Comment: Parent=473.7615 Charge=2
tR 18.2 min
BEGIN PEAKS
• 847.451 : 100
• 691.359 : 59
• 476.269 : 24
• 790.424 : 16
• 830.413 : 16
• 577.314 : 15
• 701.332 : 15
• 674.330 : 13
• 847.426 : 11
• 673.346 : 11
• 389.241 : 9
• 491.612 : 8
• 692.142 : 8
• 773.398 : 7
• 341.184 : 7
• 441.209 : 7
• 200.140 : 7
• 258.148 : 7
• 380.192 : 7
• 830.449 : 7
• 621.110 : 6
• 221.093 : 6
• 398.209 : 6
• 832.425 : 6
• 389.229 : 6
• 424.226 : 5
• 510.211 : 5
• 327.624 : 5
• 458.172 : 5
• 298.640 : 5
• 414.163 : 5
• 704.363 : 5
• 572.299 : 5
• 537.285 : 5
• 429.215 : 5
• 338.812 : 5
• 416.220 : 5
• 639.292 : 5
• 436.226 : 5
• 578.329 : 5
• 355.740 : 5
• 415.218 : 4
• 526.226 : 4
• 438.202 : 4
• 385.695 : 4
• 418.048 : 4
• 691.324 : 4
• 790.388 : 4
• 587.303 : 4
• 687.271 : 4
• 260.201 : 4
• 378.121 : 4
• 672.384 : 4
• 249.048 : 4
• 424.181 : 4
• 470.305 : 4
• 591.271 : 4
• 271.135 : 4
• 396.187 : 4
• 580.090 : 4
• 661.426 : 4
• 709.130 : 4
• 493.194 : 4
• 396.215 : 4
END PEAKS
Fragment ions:
258.148 → y2-H2O
389.241 → y3
415.218 → y8-H2O^2+
424.226 → y8^2+
476.269 → y4
577.314 → y5
673.346 → y6-H2O
674.330 → y6-NH3
691.359 → y6
773.398 → y7-NH3
790.424 → y7
830.413 → y8-NH3
847.451 → y8
Ranking:
  VGVNTSLEK - very strong
Theoretical neutral mass: 945.5131 Da
Error: -4.9 ppm
Share of listed intensity explained: 52%
Backbone bonds with an ion: 6 of 8
Protein match: TRPM8 channel-associated factor 2 (TCAF2, A6QLU7)
Protein's organism: Bos taurus

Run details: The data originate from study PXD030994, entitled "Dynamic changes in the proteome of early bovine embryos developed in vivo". Sample source (organism): Bos taurus. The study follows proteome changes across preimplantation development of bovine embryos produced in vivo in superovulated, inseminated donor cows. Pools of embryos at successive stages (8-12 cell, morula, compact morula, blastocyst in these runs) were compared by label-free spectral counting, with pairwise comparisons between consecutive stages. Conditions of this sample: strain: Holstein (donor dams); material: pooled embryos; setting: developed in vivo; time: 8-12 cell stage. Proteolysis was carried out with trypsin. MS used: timsTOF Pro.